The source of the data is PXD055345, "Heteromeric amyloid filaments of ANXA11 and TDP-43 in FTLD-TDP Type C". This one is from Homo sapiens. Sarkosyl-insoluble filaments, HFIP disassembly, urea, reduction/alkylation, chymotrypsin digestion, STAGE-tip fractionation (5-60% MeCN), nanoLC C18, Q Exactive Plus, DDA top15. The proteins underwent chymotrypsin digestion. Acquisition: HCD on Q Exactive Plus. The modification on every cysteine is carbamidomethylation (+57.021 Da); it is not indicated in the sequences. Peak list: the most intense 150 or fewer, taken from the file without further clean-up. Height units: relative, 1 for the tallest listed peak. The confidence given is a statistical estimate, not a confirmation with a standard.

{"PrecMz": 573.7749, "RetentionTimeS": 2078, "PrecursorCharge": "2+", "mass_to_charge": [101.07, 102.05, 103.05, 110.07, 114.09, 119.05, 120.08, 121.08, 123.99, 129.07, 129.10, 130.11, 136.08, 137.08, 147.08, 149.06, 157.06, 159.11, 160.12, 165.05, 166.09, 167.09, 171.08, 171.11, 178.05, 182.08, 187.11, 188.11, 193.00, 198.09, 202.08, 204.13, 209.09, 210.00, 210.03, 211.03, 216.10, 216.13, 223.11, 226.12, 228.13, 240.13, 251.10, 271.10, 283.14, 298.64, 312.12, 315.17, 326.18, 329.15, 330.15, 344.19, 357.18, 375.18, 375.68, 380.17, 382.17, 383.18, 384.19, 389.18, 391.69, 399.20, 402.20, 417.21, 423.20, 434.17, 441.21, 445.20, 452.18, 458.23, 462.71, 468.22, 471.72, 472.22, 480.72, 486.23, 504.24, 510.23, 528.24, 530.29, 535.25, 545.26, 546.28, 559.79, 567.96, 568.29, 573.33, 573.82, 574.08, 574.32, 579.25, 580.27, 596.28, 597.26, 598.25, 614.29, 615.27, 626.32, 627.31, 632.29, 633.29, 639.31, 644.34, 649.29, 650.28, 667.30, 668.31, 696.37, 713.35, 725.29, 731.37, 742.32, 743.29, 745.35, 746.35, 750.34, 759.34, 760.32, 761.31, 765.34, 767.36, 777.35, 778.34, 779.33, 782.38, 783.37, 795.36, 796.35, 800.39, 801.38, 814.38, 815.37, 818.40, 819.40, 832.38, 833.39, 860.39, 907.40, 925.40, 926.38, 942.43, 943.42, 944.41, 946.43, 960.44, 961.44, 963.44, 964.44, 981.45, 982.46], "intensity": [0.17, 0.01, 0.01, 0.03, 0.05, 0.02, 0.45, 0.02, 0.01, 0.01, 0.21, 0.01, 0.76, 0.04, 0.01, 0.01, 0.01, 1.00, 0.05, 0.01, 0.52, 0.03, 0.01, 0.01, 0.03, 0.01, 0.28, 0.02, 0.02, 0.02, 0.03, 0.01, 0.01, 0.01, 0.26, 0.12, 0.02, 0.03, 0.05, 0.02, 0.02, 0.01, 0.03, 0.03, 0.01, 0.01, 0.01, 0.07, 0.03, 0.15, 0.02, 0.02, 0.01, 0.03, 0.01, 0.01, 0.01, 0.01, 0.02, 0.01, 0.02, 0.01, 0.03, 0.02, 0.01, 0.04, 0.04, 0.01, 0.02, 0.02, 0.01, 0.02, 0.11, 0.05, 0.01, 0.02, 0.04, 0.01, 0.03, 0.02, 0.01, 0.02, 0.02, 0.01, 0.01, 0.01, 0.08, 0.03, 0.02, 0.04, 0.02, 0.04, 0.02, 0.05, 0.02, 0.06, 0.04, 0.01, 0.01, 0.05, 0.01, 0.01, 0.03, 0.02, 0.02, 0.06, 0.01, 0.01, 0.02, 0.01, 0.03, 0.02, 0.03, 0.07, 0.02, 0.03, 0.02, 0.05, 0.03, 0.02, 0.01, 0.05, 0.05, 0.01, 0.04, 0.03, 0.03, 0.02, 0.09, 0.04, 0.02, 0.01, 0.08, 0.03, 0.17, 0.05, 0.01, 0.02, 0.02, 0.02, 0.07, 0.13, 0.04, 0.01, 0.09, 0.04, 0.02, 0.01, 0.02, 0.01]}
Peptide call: SVQSKNSSYF
Reliability: 0.99
Runners-up: n/a
Modifications: none | Mass error: -0.0 ppm | Matched intensity: 66% | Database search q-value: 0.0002 | Protein match: Tubulin beta-4A chain (TUBB4A, P04350)
Ion assignments: 101.07 Q immonium, 120.08 F immonium, 121.08 F immonium M+1, 136.08 Y immonium, 137.08 Y immonium M+1, 159.11 a2, 160.12 a2 M+1, 166.09 y1, 167.09 y1 M+1, 187.11 b2, 188.11 b2 M+1, 198.09 internal-QS-H2O, 202.08 internal-NS, 216.10 internal-QS, 216.13 internal-SK, 223.11 internal-SY-CO, 228.13 internal-VQ, 251.10 internal-SY, 315.17 b3, 326.18 internal-QSK-H2O, 329.15 y2, 330.15 y2 M+1, 344.19 internal-QSK, 357.18 b7-H2O(2+), 384.19 b4-H2O, 402.20 b4, 417.21 internal-SKNS, 452.18 internal-NSSY, 458.23 internal-QSKN, 471.72 y8-H2O(2+), 472.22 y8-H2O(2+) M+1, 480.72 y8(2+), 530.29 b5, 626.32 b6-H2O, 627.31 b6-NH3, 644.34 b6, 713.35 b7-H2O, 731.37 b7, 745.35 y6, 746.35 y6 M+1, 800.39 b8-H2O, 801.38 b8-H2O M+1, 814.38 y7-H2O, 818.40 b8, 819.40 b8 M+1, 832.38 y7, 833.39 y7 M+1, 942.43 y8-H2O, 943.42 y8-NH3, 944.41 y8-NH3 M+1, 960.44 y8, 961.44 y8 M+1